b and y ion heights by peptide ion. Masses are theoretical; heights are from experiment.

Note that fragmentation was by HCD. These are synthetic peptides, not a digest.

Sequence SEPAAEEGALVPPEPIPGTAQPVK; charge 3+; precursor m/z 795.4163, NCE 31
147.113: 571 y1
217.082: 178 b2
246.181: 47 y2
343.234: 192 y3
399.229: 186 y8++
471.293: 49 y4
568.819: 32 y11++
585.251: 39 b6
617.346: 136 y12++
643.377: 26 y6
665.872: 1000 y13++
714.294: 12 b7
771.316: 139 b8
797.452: 477 y8
842.353: 340 b9
900.499: 36 y18++
955.437: 201 b10
1007.588: 198 y10
1054.505: 347 b11
1151.558: 10 b12
1233.684: 206 y12
1248.611: 37 b13

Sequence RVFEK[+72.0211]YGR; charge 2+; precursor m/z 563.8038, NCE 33
175.119: 582 y1
232.140: 89 y2
256.177: 52 b2
366.706: 91 b5++
395.204: 73 y3
403.245: 62 b3
532.288: 539 b4
595.320: 420 y4
724.362: 146 y5
732.404: 463 b5
871.431: 732 y6
895.467: 320 b6
952.489: 361 b7
970.499: 1000 y7

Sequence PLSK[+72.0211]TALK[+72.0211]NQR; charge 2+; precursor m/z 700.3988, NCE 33
175.119: 303 y1
211.144: 226 b2
298.176: 330 b3
417.220: 146 y3
617.337: 242 y4
730.421: 191 y5
801.458: 382 y6
902.505: 531 y7
1102.621: 213 y8
1189.654: 1000 y9
1302.738: 183 y10

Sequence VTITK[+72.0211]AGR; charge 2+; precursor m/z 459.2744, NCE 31
175.119: 395 y1
201.123: 359 b2
232.140: 8 y2
302.674: 3 y5++
303.178: 235 y3
314.207: 8 b3
359.216: 297 y6++
372.219: 2 b7++
409.740: 1 y7++
415.255: 25 b4
503.294: 24 y4
604.341: 54 y5
615.371: 7 b5
717.425: 1000 y6
743.430: 12 b7
818.473: 9 y7

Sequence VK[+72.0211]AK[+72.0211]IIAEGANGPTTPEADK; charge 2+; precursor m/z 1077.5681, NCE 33
147.113: 50 y1
262.140: 66 y2
300.192: 568 b2
333.177: 131 y3
371.229: 609 b3
462.219: 49 y4
559.272: 1000 y5
571.345: 491 b4
660.320: 154 y6
684.429: 219 b5
797.513: 68 b6
858.420: 243 y8
915.442: 321 y9
1029.485: 189 y10
1100.522: 106 y11
1157.543: 432 y12
1286.586: 217 y13
1357.623: 469 y14
1470.707: 517 y15
1583.791: 217 y16
1783.907: 43 y17
1854.944: 42 y18

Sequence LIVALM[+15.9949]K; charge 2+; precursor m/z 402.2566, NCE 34
147.113: 245 y1
227.175: 522 b2
294.148: 1000 y2
407.232: 507 y3
478.269: 545 y4
577.338: 831 y5

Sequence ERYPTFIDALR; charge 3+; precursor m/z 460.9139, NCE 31
175.119: 358 y1
180.124: 4 y3++
286.151: 101 b2
288.203: 118 y2
359.240: 373 y3
367.713: 9 y6++
397.695: 8 b6++
449.214: 157 b3
474.267: 1000 y4
547.269: 12 b9++
587.351: 408 y5
647.315: 223 b5
734.420: 227 y6
794.383: 316 b6
835.467: 25 y7
1022.494: 10 b8

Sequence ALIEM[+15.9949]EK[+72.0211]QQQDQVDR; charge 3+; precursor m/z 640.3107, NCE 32
175.119: 1000 y1
185.128: 688 b2
290.146: 177 y2
298.213: 131 b3
316.654: 75 y5++
389.214: 160 y3
427.255: 144 b4
452.228: 42 b7++
508.741: 79 y8++
517.273: 431 y4
580.287: 74 b9++
608.799: 131 y9++
632.300: 940 y5
760.358: 548 y6
888.417: 631 y7
903.449: 210 b7
1016.476: 148 y8
1031.508: 52 b8
1345.634: 17 y10